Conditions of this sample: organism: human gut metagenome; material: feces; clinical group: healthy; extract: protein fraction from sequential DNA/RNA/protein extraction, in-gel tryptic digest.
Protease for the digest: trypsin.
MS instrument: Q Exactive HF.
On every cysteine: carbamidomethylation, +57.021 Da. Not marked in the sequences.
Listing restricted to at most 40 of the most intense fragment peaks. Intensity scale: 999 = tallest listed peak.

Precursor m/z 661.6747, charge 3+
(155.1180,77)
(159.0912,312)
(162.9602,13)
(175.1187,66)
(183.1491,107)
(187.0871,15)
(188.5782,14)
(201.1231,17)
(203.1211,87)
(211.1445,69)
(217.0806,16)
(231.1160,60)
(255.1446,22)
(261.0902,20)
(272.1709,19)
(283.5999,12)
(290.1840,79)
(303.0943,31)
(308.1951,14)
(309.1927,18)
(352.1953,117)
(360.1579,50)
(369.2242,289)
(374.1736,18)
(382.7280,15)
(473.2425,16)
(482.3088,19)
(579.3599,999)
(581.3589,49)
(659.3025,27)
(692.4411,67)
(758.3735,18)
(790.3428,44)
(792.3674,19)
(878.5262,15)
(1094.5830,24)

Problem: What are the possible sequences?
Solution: VMELMDAVDTWIPLPPR
Match confidence: 99%

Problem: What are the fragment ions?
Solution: 159.0912 is imm W; 175.1187 is y1; 183.1491 is int IP-CO; 203.1211 is a2; 211.1445 is int IP; 217.0806 is int DT; 231.1160 is b2; 255.1446 is y2-NH3; 261.0902 is int ME; 272.1709 is y2; 290.1840 is y5++; 308.1951 is int PLP; 352.1953 is y3-NH3; 360.1579 is b3; 369.2242 is y3; 374.1736 is int MEL; 473.2425 is b4; 482.3088 is y4; 579.3599 is y5; 692.4411 is y6; 790.3428 is b7; 878.5262 is y7